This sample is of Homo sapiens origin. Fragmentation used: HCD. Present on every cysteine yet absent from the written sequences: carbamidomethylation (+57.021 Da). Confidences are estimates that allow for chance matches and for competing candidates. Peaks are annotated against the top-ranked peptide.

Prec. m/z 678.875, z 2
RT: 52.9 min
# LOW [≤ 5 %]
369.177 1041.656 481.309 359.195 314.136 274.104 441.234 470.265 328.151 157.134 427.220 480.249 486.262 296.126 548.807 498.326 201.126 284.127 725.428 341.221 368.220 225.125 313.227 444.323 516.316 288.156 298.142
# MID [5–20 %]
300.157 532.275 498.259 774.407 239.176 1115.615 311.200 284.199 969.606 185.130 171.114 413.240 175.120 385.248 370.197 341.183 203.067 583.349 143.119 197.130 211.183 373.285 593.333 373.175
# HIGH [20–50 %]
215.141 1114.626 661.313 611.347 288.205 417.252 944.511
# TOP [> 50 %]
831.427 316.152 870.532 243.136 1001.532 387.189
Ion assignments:
175.120 y1
288.205 y2
417.252 y3
532.275 y4
661.313 y5
774.407 y6
831.427 y7
944.511 y8
1001.532 y9
1114.626 y10
243.136 b2
413.240 b4
583.349 b6
548.807 y10-18^2+
225.125 b2-18
215.141 a2
385.248 a4
143.119 internal LG-28
171.114 internal LG
284.199 internal LGL
300.157 internal ELG
341.221 internal LGLG
Candidate peptides:
- LELGLGLEDELR, 99%
Formula: C59H101N15O21 | Intensity explained: 53% | Source protein: CREB-regulated transcription coactivator 2 (CRTC2, Q53ET0) | Residues: 648-659 | Residues the ladder does not order: L1-E2